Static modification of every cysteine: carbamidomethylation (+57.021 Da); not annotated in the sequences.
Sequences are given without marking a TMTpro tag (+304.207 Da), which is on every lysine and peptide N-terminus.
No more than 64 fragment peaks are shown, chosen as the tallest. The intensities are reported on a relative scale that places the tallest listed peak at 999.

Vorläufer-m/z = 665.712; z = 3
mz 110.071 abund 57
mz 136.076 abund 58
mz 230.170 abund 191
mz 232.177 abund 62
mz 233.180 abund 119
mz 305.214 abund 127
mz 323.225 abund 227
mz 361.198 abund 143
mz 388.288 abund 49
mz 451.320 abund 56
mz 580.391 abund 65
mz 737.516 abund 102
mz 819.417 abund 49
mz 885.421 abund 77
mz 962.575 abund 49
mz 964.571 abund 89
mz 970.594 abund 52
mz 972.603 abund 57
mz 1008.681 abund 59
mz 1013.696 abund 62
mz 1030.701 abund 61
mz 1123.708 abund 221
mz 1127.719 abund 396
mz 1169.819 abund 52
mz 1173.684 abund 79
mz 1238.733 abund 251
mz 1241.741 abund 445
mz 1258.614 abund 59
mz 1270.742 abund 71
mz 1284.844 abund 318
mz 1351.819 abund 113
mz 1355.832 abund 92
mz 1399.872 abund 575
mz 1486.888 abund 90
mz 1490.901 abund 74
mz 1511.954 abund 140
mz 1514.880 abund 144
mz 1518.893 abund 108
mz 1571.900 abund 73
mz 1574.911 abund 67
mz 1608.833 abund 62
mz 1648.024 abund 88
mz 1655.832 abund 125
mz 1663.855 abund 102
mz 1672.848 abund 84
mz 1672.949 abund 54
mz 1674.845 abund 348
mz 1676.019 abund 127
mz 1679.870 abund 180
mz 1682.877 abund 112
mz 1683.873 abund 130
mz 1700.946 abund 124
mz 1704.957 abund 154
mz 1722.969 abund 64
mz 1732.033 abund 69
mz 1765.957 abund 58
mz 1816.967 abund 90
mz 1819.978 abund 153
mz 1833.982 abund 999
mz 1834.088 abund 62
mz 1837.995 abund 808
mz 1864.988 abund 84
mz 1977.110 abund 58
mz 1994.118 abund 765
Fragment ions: 136.076 [imm(Y)], 305.214 [tag ion], 737.516 [b1], 1169.819 [b2], 1258.614 [y8], 1284.844 [b3], 1399.872 [b4], 1648.024 [a6], 1676.019 [b6]
ID: KKN[Deamidated]DIYGED (tentative)
Precursor neutral mass: 1994.114 Da

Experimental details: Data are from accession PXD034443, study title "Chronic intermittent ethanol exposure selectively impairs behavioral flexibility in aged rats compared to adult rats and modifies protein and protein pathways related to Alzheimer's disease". The sample derives from Rattus norvegicus. Sample details: material: hippocampus; time: aged (70 weeks old at start); tmt mix: ethanol gavage and water gavage rats; fraction: 3. Cleavage enzyme: trypsin. Measured on Q Exactive HF.